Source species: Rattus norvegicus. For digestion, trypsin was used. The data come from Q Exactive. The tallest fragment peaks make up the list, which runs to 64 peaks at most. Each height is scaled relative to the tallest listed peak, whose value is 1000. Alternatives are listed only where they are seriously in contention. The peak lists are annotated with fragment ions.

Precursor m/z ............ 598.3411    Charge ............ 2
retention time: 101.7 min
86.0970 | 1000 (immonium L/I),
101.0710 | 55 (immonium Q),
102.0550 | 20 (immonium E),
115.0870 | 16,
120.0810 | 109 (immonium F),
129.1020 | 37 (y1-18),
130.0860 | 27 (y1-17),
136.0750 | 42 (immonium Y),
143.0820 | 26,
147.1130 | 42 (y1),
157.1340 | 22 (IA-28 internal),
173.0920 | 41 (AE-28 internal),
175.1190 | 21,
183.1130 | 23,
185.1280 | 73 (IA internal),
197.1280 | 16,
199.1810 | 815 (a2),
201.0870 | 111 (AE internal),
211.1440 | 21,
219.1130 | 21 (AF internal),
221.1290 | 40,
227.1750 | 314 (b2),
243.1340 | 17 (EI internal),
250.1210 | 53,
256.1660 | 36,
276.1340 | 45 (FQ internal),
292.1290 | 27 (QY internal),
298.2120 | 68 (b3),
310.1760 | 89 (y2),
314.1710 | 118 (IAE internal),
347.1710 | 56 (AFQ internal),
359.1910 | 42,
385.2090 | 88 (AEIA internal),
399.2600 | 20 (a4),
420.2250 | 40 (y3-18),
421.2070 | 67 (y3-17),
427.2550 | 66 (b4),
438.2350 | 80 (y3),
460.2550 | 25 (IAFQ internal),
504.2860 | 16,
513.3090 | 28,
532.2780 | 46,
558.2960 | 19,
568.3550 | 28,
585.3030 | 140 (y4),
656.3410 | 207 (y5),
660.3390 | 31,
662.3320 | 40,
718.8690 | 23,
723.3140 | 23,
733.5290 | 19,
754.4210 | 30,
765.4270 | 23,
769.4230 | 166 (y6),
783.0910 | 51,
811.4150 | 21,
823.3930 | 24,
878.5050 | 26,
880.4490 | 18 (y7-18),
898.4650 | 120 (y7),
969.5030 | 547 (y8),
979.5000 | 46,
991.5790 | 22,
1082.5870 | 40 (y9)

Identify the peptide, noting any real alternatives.
LIAEIAFQYK (prob. 99%)